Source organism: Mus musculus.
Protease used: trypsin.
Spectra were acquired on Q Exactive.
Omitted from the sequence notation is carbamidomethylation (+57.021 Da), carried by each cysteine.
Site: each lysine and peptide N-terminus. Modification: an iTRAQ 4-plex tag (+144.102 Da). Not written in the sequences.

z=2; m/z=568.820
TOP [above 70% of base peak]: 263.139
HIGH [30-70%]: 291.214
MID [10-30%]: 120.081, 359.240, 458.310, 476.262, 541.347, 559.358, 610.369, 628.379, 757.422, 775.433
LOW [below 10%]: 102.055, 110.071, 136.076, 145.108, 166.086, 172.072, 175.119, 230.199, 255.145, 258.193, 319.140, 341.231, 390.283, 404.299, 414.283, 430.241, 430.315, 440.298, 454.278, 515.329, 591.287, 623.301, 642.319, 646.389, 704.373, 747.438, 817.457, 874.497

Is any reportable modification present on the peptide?
None.

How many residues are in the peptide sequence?
Length: 9 residues.

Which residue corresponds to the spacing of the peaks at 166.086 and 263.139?
With a residue mass of 97.053, proline (P) matches the gap of 97.053.

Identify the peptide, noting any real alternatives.
ITVTSEVPF (0.99)

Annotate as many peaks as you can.
102.055 [immonium E], 120.081 [immonium F], 145.108 [tag ion], 166.086 [y1], 230.199 [a1], 258.193 [b1], 263.139 [y2], 341.231 [b2-H2O], 359.240 [b2], 430.315 [a3], 440.298 [b3-H2O], 458.310 [b3], 541.347 [b4-H2O], 559.358 [b4], 628.379 [b5-H2O], 646.389 [b5], 747.438 [a6], 757.422 [b6-H2O], 775.433 [b6], 874.497 [b7]